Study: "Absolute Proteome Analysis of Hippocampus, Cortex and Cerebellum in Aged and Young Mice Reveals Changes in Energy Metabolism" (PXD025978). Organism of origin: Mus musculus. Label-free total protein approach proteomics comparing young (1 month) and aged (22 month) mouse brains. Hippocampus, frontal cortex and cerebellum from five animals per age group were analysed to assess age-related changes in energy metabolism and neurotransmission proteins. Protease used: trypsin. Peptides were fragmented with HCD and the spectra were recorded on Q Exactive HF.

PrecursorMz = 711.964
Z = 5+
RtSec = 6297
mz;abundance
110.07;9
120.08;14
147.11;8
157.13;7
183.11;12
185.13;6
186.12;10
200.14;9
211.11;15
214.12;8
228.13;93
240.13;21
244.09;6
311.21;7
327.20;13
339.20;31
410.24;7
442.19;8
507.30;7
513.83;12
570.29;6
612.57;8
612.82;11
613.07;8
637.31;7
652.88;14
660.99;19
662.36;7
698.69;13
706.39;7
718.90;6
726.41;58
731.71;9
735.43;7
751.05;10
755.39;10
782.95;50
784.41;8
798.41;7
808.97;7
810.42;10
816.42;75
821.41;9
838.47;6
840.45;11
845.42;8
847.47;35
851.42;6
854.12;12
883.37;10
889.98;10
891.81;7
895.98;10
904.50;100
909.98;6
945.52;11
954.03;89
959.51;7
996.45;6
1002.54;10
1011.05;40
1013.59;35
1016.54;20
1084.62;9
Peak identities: 147.11 (y1), 751.05 (y20(3+)), 816.42 (y22(3+)), 854.12 (y23(3+)), 891.81 (y24(3+)), 185.13 (b2), 883.37 (b7), 996.45 (b8), 157.13 (a2), 110.07 (Imm-H), 120.08 (Imm-F)
Best match: LAM(ox)QEFM(ox)ILPVGAESFRDAMRLGAEVYHTLK - weak, 55% / other - weak, 45%